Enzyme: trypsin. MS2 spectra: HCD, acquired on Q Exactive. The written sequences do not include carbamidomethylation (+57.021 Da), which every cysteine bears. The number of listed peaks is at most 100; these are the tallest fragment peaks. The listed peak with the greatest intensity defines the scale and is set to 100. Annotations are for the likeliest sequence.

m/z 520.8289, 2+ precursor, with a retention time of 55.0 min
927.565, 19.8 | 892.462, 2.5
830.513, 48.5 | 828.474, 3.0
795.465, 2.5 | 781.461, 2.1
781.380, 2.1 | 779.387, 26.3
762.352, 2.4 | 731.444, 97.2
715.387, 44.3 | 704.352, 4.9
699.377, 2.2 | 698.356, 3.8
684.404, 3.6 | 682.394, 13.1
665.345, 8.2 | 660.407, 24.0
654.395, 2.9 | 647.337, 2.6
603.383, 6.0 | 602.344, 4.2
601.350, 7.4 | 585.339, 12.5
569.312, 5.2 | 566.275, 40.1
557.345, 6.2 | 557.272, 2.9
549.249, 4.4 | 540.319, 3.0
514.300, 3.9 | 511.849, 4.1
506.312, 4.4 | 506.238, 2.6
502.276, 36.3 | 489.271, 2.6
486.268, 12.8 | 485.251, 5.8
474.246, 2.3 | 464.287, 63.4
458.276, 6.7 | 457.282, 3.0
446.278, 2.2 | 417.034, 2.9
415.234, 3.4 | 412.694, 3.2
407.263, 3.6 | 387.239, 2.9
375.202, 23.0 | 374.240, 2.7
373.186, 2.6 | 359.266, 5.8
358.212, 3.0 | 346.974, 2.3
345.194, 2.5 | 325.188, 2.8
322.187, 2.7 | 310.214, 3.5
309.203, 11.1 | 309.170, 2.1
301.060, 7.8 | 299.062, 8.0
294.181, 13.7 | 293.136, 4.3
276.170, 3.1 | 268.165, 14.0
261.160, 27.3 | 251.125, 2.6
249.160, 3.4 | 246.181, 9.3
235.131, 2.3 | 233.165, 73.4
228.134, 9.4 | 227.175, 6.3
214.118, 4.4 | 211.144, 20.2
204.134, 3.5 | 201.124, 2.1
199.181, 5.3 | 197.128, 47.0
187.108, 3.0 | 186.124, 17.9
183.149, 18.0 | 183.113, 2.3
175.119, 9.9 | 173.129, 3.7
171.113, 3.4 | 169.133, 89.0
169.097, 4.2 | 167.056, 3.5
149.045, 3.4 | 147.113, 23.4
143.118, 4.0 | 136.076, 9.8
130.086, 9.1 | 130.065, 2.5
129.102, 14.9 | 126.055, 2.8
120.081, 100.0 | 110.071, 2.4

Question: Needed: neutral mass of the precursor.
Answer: Applying (m/z − 1.00728) × 2 yields 1039.643 Da.

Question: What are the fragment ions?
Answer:
y1: 147.11
y2: 246.18
y3: 359.27
y5: 603.38
y6: 660.41
y7: 731.44
y8: 830.51
y9: 927.57
y9^2: 464.29
b2: 211.14
b3: 310.21
b7: 682.39
y1-18: 129.10
y1-17: 130.09
a2: 183.15
a7: 654.40
internal-VAG: 228.13
internal-PVA: 268.17
internal-PVAG: 325.19
internal-PFL: 358.21
internal-AGPF: 373.19
internal-GPFL: 415.23
internal-PFLV: 457.28
internal-PVAGPF: 569.31
imm(F): 120.08

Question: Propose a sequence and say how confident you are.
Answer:
  IPVAGPFLVK - almost certain
Probable co-eluting peptide: FLNVPM(ox)FR (2+, m/z 520.27): y1 175.12, b2 261.16, y2 322.19, b3 375.20, y4 566.28, y5 665.35, y6 779.39